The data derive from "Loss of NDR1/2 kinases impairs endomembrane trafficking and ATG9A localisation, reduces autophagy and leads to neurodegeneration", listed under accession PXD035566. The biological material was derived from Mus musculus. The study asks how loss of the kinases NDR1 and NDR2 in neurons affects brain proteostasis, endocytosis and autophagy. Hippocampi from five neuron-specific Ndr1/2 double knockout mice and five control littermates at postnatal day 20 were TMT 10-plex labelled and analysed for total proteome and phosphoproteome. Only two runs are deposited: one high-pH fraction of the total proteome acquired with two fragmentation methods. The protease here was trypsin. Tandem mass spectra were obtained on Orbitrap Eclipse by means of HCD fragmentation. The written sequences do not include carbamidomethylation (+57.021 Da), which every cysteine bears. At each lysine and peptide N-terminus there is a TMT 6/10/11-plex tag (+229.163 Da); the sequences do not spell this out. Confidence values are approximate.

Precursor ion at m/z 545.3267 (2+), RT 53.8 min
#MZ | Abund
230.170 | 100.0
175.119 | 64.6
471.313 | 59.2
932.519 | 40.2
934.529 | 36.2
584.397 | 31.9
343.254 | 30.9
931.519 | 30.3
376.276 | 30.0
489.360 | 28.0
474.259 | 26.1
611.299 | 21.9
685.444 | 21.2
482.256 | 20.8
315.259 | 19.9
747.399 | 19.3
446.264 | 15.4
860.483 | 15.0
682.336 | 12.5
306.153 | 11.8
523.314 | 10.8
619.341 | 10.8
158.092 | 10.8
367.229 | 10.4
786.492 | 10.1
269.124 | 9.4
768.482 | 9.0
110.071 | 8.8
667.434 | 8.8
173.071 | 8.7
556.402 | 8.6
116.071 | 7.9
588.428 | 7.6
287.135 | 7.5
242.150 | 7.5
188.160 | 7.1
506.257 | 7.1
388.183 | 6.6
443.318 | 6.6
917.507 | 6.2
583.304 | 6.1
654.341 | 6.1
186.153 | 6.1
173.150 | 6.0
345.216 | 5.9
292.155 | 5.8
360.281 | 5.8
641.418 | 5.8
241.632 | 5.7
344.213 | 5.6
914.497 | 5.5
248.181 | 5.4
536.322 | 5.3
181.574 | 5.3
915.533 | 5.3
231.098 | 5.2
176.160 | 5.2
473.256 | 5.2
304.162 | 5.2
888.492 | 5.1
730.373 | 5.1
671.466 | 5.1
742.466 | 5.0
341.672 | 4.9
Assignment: LQLTTER, probability 99%
Modifications: only the fixed ones
Formula: C44[13C]4H85N12[15N]O15
Error: -0.4 ppm
Backbone bonds with an ion: 6 of 6
From protein: Cullin-5 (Cul5, Q9D5V5)
Residues: 692-698
Residues whose order the peaks leave open: none
Assignments: 175.119 [y1] | 304.162 [y2] | 506.257 [y4] | 619.341 [y5] | 747.399 [y6] | 343.254 [b1] | 471.313 [b2] | 584.397 [b3] | 685.444 [b4] | 786.492 [b5] | 915.533 [b6] | 158.092 [y1-NH3] | 287.135 [y2-NH3] | 388.183 [y3-NH3] | 730.373 [y6-NH3] | 667.434 [b4-H2O] | 768.482 [b5-H2O] | 315.259 [a1] | 443.318 [a2] | 556.402 [a3] | 536.322 [prec-H2O 2+] | 230.170 [intact tag]